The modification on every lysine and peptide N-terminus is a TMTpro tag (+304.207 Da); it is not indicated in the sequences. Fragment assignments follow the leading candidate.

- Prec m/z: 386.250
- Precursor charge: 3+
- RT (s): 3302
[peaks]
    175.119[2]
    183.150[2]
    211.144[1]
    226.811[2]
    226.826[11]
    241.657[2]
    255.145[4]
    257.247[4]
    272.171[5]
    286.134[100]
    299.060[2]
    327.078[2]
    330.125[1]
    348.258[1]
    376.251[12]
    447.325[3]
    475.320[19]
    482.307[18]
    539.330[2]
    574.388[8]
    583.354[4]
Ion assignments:
175.119: y1
241.657: y4 2+
255.145: y2-NH3
272.171: y2
348.258: a1
376.251: b1
447.325: a2
475.320: b2
482.307: y4
574.388: b3
583.354: y5
Peptide call: AVVTPLPR
Reliability: 99%
Molecular formula: C47[13C]7H94N12[15N]2O13
Theoretical neutral mass: 1155.7300 Da
Explained intensity: 38%
Cleavages seen: 6 of 7
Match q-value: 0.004
Precursor neutral mass: 1155.728 Da
Order not fixed by the main ion series: P5-L6

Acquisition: The protease used was trypsin. Instrument for these spectra: Orbitrap Fusion Lumos.